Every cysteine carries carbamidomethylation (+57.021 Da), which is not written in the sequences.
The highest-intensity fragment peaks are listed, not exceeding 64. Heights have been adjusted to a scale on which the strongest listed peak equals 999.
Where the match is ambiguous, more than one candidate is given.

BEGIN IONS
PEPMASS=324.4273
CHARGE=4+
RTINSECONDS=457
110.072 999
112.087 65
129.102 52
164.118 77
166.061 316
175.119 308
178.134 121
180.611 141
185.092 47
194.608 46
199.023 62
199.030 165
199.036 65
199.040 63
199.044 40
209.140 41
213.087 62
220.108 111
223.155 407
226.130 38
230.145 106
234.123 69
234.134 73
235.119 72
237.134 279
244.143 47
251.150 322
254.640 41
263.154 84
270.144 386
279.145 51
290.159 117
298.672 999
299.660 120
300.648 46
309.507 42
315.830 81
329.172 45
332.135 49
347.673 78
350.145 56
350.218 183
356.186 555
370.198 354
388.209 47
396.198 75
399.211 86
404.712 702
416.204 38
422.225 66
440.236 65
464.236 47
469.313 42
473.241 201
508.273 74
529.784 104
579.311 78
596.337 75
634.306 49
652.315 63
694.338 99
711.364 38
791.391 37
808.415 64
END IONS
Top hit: VHIHPDAGHRR
Match confidence: 99%
Competing matches: none close
Share of listed intensity explained: 76%
Cleavages seen: 8 of 10
From protein: Regulator of telomere elongation helicase 1 (RTEL1, Q9NZ71)
Location: 423-433
Peak annotations: 110.072: imm H, 112.087: imm R-NH3, 175.119: y1, 185.092: int PD-CO, 209.140: a2, 213.087: int PD, 223.155: int HI-CO, 226.130: y3-NH3(2+), 235.119: int HP, 237.134: b2, 244.143: b4(2+), 251.150: int HI, 254.640: y4-NH3(2+), 263.154: y4(2+), 270.144: y7(3+), 290.159: y5-NH3(2+), 298.672: y5(2+), 299.660: y10(4+), 315.830: y8(3+), 347.673: y6-NH3(2+), 350.145: int HPD, 350.218: b3, 356.186: y6(2+), 388.209: int HIH, 396.198: y7-NH3(2+), 399.211: y10(3+), 404.712: y7(2+), 422.225: int AGHR, 464.236: y8-H2O(2+), 473.241: y8(2+), 508.273: y4-NH3, 529.784: y9(2+), 579.311: y5-NH3, 596.337: y5, 634.306: int PDAGHR, 694.338: y6-NH3, 711.364: y6, 791.391: y7-NH3, 808.415: y7

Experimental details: Sample: Homo sapiens. The sample: strain: HEK293; material: cells; method: SILAC labelling; fraction: 02. Peptides were generated by digestion with trypsin. Dissociation method: HCD.